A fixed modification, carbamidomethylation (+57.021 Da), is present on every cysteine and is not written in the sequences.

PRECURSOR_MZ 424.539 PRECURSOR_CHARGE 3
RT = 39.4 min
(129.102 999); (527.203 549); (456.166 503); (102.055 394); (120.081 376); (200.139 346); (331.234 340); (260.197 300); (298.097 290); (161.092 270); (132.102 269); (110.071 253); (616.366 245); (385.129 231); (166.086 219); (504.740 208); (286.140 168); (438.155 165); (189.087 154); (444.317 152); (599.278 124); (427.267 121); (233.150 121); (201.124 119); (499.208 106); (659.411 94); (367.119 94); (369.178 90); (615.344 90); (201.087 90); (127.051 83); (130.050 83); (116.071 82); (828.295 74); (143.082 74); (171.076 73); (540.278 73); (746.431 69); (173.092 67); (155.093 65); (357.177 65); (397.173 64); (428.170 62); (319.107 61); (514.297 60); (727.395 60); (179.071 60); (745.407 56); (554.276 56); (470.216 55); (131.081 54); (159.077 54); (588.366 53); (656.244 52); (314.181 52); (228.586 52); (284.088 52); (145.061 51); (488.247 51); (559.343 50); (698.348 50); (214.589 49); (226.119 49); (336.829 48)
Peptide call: HCSAAEGDIAKL - 99%
Modified residues: only the fixed ones; Molecular formula: C52H86N16O19S; Matched intensity: 48%; Cleavages seen: 10 of 11; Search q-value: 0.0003; From protein: NAD-capped RNA hydrolase NUDT12 (NUDT12, Q9BQG2); Location: 17-28; Measured neutral mass: 1270.595 Da
Matched peaks:
ion	m/z
y1	132.102
y2	260.197
y3	331.234
y4	444.317
y5	559.343
y6	616.366
y7	745.407
b2	298.097
b3	385.129
b4	456.166
b4^2	228.586
b5	527.203
b6	656.244
b8	828.295
y7-18	727.395
b3-18	367.119
b4-18	438.155
a4	428.170
a5	499.208
int. GDI	286.140
int. CSA	319.107
int. GDIA	357.177
imm(E)	102.055
imm(H)	110.071

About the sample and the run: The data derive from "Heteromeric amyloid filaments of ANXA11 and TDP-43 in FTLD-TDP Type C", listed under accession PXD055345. Sample: Homo sapiens. Recorded for this sample: material: prefrontal cortex, sarkosyl-insoluble filament extract; clinical group: FTLD-TDP type C; extract: sarkosyl-insoluble, chymotrypsin digest; fraction: 1. Protein digestion was performed with chymotrypsin. Spectra were acquired by HCD fragmentation; the instrument was Q Exactive Plus.